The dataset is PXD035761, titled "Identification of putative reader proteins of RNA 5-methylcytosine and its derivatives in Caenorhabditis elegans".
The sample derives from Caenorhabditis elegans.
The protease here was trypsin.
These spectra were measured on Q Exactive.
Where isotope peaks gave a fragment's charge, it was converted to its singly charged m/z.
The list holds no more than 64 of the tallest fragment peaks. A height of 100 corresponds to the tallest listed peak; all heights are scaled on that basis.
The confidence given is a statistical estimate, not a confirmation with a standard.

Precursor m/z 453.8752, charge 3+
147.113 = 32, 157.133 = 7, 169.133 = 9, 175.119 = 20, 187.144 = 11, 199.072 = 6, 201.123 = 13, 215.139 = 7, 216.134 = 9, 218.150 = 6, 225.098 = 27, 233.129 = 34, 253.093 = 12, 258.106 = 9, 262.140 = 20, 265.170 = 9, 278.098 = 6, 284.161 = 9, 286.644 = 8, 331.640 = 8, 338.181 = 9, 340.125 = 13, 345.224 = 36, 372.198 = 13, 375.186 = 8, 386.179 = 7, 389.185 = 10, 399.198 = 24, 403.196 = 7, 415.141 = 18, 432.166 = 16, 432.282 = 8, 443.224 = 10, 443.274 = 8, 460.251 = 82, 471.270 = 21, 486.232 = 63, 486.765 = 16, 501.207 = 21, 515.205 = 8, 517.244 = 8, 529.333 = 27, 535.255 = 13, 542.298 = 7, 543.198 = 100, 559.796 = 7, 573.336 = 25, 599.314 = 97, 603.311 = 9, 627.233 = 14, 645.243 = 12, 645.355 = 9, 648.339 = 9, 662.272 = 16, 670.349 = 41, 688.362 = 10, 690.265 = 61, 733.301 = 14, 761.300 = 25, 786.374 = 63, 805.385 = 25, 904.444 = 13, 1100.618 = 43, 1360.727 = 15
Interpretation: C[Pyro-carbamidomethyl]RDQFAISHDK 0.70; else other 0.30
Measured neutral mass: 1358.604 Da
Assignments:
* 147.11 = y1
* 262.14 = y2
* 338.18 = ISH internal
* 340.13 = SHD internal
* 399.20 = y3
* 415.14 = b3
* 486.23 = y4
* 515.21 = a4
* 543.20 = b4
* 599.31 = y5
* 662.27 = a5
* 670.35 = y6
* 690.27 = b5
* 761.30 = b6